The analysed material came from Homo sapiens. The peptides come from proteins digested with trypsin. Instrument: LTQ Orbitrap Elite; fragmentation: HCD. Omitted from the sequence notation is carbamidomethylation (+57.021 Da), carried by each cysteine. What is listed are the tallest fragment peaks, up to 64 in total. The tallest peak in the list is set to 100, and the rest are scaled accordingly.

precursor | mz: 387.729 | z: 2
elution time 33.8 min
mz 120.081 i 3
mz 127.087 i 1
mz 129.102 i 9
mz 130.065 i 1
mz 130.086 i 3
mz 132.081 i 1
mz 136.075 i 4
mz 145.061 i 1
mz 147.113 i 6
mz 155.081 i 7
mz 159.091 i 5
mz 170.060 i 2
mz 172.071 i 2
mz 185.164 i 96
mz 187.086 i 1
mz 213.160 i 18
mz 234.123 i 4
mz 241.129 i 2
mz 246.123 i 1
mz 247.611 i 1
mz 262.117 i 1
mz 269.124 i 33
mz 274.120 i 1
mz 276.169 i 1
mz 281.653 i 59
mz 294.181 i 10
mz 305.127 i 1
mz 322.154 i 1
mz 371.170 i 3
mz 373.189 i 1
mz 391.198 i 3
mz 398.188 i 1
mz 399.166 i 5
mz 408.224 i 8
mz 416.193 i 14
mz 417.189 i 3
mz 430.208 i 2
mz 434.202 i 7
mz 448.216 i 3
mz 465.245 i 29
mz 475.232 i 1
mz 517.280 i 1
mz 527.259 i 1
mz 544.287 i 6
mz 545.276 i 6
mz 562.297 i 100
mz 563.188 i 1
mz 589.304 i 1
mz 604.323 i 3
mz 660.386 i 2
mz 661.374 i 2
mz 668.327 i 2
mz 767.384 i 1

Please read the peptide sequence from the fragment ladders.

The precursor ion (m/z 387.729, charge 2+) has a neutral mass of 773.443 Da.

From a start of water plus a proton (19.018), the y ions read from the C-terminal end:
y1 147.113: +128.095 = K
y2 294.181: +147.068 = F
y3 408.224: +114.043 = N
y4 465.245: +57.021 = G
y5 562.297: +97.052 = P
Difference between MH+ and the last y ion: 212.15 = perhaps L/I + V (order unknown)

The steps fix [212.15 Da]PGNFK, where a mass stands for residues that they leave open.

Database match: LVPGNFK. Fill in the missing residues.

The gap of 212.15 is LV, calculated 212.152.
Calculated mass 773.444 Da; observed 773.443 Da.

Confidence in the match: 99%
Fragment matches: 562.297 = y5+, 185.164 = a2+, 281.653 = y5++, 269.124 = internal PGN, 465.245 = y4+, 213.160 = b2+, 416.193 = internal PGNF, 294.181 = y2+, 129.102 = y1-H2O+, 408.224 = y3+, 155.081 = internal PG, 545.276 = y5-NH3+, 147.113 = y1+, 234.123 = internal NF-CO, 391.198 = y3-NH3+, 130.086 = y1-NH3+, 448.216 = y4-NH3+, 120.081 = immonium F, 172.071 = internal GN, 276.169 = y2-H2O+, 262.117 = internal NF, 127.087 = internal PG-CO